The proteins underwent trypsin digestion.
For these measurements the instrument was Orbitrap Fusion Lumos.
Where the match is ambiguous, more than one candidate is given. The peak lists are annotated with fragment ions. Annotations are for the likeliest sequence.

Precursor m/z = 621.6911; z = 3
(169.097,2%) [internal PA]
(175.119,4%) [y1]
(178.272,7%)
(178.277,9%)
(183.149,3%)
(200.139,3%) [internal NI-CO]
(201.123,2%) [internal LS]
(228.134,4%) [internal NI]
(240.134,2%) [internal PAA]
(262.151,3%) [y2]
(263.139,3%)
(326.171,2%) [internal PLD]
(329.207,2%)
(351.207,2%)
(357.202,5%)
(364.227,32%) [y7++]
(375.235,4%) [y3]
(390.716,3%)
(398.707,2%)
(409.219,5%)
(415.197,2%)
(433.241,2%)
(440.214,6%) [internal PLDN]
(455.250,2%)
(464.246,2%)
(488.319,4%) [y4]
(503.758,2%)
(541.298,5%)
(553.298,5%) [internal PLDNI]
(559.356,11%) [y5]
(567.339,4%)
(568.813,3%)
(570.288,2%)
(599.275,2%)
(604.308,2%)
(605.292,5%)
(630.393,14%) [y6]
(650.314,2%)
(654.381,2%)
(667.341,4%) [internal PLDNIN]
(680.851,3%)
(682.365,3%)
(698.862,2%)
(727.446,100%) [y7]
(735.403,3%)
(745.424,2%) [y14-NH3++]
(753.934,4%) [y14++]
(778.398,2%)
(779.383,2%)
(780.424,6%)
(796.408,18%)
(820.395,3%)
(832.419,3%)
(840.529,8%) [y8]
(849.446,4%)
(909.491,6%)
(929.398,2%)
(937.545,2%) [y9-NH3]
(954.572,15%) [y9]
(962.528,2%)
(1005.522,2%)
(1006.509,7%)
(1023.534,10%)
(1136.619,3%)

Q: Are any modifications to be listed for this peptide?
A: No reportable modification.

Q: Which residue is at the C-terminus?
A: Arginine (R)

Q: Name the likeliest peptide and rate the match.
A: RLSPLDNINLPAALLSR
Conf.: probable, 90%